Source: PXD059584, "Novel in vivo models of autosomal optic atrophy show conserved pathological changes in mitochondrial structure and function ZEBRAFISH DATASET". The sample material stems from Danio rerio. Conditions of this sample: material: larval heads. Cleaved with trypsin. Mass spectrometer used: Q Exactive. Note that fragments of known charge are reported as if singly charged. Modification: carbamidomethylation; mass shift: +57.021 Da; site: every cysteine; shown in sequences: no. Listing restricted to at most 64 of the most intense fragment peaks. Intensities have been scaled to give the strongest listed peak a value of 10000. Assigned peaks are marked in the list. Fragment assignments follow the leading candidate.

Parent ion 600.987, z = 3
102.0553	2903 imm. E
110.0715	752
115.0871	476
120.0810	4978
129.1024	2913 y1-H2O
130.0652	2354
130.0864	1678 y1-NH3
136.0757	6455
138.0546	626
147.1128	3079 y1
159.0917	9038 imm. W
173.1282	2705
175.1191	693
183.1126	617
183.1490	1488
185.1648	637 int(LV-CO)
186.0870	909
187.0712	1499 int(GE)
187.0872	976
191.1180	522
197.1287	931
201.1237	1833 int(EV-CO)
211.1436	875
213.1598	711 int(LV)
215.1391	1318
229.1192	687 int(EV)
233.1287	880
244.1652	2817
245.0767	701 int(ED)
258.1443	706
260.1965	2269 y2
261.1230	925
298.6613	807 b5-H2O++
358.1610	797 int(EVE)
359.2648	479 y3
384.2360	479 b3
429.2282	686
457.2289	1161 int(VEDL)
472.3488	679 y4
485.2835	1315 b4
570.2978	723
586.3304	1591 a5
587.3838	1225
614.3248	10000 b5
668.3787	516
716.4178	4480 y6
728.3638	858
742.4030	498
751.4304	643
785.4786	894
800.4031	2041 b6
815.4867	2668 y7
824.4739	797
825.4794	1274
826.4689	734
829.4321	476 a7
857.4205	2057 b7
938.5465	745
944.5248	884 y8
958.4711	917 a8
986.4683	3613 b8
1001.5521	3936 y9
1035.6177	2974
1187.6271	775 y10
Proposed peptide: RLNTEWGEVEDLVLK
Confidence: 99%
Explained intensity: 60% | Cleavages seen: 11 of 14 | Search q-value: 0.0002 | Order not shown by the fragments: R1-N3, E10-D11